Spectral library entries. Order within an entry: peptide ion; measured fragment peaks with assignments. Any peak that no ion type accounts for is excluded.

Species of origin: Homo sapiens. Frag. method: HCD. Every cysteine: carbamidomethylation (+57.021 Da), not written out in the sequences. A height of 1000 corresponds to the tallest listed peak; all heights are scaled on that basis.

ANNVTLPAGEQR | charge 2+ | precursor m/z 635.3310
<pre>
add_peak(1084.576, 66) (y10)
add_peak(970.533, 115) (y9)
add_peak(871.464, 843) (y8)
add_peak(770.416, 240) (y7)
add_peak(657.332, 1000) (y6)
add_peak(640.305, 109) (y6-NH3)
add_peak(639.322, 26) (y6-H2O)
add_peak(560.279, 37) (y5)
add_peak(500.246, 35) (b5)
add_peak(489.242, 36) (y4)
add_peak(483.218, 38) (b5-NH3)
add_peak(399.199, 53) (b4)
add_peak(371.204, 63) (a4)
add_peak(355.162, 37) (internal PAGE)
add_peak(329.170, 28) (y6(2+))
add_peak(328.162, 29) (internal NNV)
add_peak(303.178, 155) (y2)
add_peak(300.131, 283) (b3)
add_peak(286.151, 30) (y2-NH3)
add_peak(283.104, 88) (b3-NH3)
add_peak(272.136, 45) (a3)
add_peak(229.093, 54) (internal NN)
add_peak(214.119, 41) (internal NV)
add_peak(186.124, 95) (internal NV-CO)
add_peak(186.088, 295) (b2)
add_peak(175.119, 75) (y1)
add_peak(169.061, 50) (b2-NH3)
add_peak(158.093, 33) (a2)
</pre>
Estimated probability: 0.99

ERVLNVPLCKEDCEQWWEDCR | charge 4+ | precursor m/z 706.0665
<pre>
add_peak(1055.922, 40) (y15(2+))
add_peak(951.366, 257) (y6)
add_peak(935.941, 66) (b15(2+))
add_peak(921.551, 66) (b8)
add_peak(765.294, 479) (y5)
add_peak(711.415, 457) (b6)
add_peak(683.419, 258) (a6)
add_peak(612.345, 399) (b5)
add_peak(579.217, 322) (y4)
add_peak(561.205, 41) (y4-H2O)
add_peak(498.303, 60) (b4)
add_peak(450.175, 129) (y3)
add_peak(374.639, 69) (y5-NH3(2+))
add_peak(335.148, 537) (y2)
add_peak(274.121, 46) (internal LC)
add_peak(246.126, 81) (internal LC-CO)
add_peak(228.134, 47) (internal LN)
add_peak(200.139, 104) (internal LN-CO)
add_peak(175.118, 117) (y1)
add_peak(159.091, 1000) (W immonium)
add_peak(133.043, 132) (C(cam) immonium)
</pre>
Estimated probability: 0.99

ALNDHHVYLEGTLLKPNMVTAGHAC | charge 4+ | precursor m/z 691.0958
<pre>
add_peak(1185.548, 177) (y11)
add_peak(1057.456, 1000) (y10)
add_peak(950.447, 393) (b8)
add_peak(787.383, 654) (b7)
add_peak(715.319, 202) (y7)
add_peak(688.316, 946) (b6)
add_peak(666.820, 222) (b12-H2O(2+))
add_peak(660.321, 243) (a6)
add_peak(616.251, 664) (y6)
add_peak(551.257, 215) (b5)
add_peak(532.269, 167) (b9(2+))
add_peak(515.203, 281) (y5)
add_peak(504.194, 166) (internal NDHH)
add_peak(475.727, 584) (b8(2+))
add_peak(444.166, 354) (y4)
add_peak(394.196, 397) (b7(2+))
add_peak(387.145, 353) (y3)
add_peak(344.662, 214) (b6(2+))
add_peak(343.144, 213) (internal PNM)
add_peak(266.125, 171) (internal AGH)
add_peak(250.086, 289) (y2)
add_peak(242.186, 270) (internal LK)
add_peak(212.103, 228) (internal PN)
add_peak(185.129, 256) (b2)
add_peak(179.049, 239) (y1)
add_peak(157.134, 924) (a2)
add_peak(136.076, 782) (Y immonium)
</pre>
Estimated probability: 0.99

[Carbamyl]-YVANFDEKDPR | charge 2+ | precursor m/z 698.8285
<pre>
add_peak(1125.478, 15) (b9)
add_peak(1091.511, 57) (y9)
add_peak(1074.487, 22) (y9-NH3)
add_peak(1020.473, 44) (y8)
add_peak(1003.448, 16) (y8-NH3)
add_peak(906.430, 30) (y7)
add_peak(759.363, 23) (y6)
add_peak(644.337, 22) (y5)
add_peak(488.199, 20) (internal DEKD)
add_peak(377.181, 48) (b3)
add_peak(377.145, 11) (internal NFD)
add_peak(373.171, 20) (internal DEK)
add_peak(355.161, 16) (internal DEK-H2O)
add_peak(306.144, 126) (b2)
add_peak(285.156, 14) (internal VAN)
add_peak(272.171, 1000) (y2)
add_peak(262.118, 13) (internal NF)
add_peak(255.145, 42) (y2-NH3)
add_peak(254.161, 23) (y2-H2O)
add_peak(234.123, 10) (internal NF-CO)
add_peak(207.076, 212) (b1)
add_peak(186.087, 13) (internal AN)
add_peak(179.081, 172) (a1)
add_peak(175.119, 133) (y1)
add_peak(136.076, 80) (Y immonium)
</pre>
Estimated probability: 0.99